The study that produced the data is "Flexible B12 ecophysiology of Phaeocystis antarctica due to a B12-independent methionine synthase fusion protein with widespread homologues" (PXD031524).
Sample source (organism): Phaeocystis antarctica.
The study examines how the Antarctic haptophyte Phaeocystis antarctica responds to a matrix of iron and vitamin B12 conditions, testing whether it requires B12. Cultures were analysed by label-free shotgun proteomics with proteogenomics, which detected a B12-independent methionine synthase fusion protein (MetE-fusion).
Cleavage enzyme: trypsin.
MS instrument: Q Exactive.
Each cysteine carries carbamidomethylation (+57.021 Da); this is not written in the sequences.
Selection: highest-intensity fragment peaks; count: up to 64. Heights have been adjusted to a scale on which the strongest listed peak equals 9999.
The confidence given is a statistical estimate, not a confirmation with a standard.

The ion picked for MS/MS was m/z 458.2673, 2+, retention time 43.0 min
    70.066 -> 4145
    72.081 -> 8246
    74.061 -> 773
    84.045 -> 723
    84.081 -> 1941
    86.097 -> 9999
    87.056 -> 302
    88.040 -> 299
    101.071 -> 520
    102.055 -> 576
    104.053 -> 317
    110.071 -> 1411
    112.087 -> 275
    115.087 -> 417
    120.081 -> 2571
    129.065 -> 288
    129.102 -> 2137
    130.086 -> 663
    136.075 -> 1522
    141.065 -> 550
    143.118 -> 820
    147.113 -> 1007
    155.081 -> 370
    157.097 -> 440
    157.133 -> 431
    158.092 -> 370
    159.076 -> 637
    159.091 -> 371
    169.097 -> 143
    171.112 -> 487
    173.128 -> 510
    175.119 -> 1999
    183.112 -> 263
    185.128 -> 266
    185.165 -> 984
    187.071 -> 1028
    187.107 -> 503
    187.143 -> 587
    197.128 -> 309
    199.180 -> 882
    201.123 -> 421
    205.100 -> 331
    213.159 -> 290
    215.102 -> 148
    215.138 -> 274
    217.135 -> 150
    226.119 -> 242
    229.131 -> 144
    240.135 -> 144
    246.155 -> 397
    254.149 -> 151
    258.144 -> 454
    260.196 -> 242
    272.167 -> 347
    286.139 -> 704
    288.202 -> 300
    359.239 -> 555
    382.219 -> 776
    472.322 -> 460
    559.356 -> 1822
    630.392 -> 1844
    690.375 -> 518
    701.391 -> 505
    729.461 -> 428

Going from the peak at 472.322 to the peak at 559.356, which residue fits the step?
The distance between the peaks is 87.034, which fits the residue mass of serine (S), 87.032.

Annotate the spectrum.
72.08 immonium V, 86.10 immonium L/I, 88.04 immonium D, 112.09 immonium R-NH3, 143.12 int(VA-CO), 157.13 int(IA-CO), 158.09 y1-NH3, 159.08 a2, 171.11 int(VA), 173.13 int(SI-CO), 175.12 y1, 183.11 int(SI-H2O), 185.13 int(IA), 187.07 b2, 187.11 int(DV-CO), 201.12 int(SI), 215.10 int(DV), 229.13 y2-NH3, 246.16 y2, 258.14 a3, 286.14 b3, 359.24 y3, 472.32 y4, 559.36 y5, 630.39 y6, 729.46 y7

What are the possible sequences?
  ADVASIIAR (99%)